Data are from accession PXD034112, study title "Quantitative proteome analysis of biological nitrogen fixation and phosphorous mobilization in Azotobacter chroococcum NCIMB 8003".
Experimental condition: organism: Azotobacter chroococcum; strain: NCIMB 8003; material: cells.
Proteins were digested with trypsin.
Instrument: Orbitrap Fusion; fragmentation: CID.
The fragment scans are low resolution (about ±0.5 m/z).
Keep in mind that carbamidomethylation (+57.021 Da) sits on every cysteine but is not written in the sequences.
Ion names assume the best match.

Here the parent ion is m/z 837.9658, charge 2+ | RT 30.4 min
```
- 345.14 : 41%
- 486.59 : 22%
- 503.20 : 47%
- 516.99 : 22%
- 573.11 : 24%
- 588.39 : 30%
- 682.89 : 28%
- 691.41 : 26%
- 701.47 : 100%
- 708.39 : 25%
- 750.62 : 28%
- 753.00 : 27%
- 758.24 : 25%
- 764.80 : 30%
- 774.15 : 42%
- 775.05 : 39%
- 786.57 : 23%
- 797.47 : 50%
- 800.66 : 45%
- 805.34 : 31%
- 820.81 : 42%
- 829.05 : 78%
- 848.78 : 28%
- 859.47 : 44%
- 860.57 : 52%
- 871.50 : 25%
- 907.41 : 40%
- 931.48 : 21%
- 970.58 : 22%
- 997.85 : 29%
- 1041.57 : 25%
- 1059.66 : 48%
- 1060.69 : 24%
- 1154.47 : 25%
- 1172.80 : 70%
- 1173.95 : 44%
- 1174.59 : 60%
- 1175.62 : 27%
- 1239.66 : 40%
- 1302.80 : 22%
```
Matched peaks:
ion	m/z
y5	503.20
y7 +RV	758.24
y8 +L	871.50
y10 +TS	1059.66
y11 +D	1174.59
y12 +K	1302.80
y13^2 +V	701.47
b11	1172.80
y10-H2O	1041.57
b11-H2O	1154.47
a4	345.14
precursor-H2O^2	829.05
y10 isotope	1060.69
b11 isotope	1173.95
y11 isotope	1175.62
Leading candidate: ASDVKDTSLRVPTGTK
Probability: 99%
Mods: none | Elemental formula: C70H123N21O26 | Theoretical neutral mass: 1673.8948 Da | Error: +13.3 ppm | Intensity explained: 45% | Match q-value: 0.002 | Precursor neutral mass: 1673.917 Da | Residues the ladder does not order: A1-D3, T7-S8, R10-V11, P12-K16